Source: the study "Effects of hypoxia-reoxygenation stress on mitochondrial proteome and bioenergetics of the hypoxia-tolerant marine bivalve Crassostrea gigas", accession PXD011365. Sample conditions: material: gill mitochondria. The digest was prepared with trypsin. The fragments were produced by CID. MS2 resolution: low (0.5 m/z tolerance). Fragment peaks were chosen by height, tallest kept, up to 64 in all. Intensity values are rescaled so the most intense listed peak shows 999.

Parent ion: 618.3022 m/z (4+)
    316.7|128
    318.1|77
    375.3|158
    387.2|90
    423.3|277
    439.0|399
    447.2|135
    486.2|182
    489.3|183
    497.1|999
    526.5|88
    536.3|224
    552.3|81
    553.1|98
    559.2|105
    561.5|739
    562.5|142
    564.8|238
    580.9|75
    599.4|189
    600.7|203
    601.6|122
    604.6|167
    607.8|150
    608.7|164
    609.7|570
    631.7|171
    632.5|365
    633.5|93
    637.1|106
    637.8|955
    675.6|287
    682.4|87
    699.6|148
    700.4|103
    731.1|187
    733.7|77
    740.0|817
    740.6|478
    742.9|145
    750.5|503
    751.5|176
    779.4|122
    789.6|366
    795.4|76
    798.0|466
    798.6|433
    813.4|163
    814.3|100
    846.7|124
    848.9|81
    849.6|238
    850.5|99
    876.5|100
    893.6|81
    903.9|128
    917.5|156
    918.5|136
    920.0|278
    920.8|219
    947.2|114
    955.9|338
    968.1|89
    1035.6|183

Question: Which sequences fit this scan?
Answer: RPNPAQDNVETKDEPFAWEAR
Match probability: 90%
Could also be: none found

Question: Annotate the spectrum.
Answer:
- 497.1: b9 2+
- 637.8: b17 3+
- 740.0: y12 2+ or y19 3+
- 561.5: y4 or b10 2+
- 798.0: b14 2+
- 439.0: y7 2+
- 789.6: y13 2+
- 632.5: y5
- 955.9: b17 2+
- 675.6: y11 2+
- 920.0: b16 2+
- 536.3: b5
- 375.3: y3
- 846.7: y14 2+ or b15 2+
- 779.4: y6 or b7
- 876.5: y7
- 633.5: y5 iso1
- 968.1: y16 2+
- 893.6: b8
- 733.7: b13 2+

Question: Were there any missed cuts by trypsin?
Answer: n = 1; after K12.

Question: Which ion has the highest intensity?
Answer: m/z 497.1 is identified as b9 2+, representing the first 9 residues (RPNPAQDNV), charge 2+.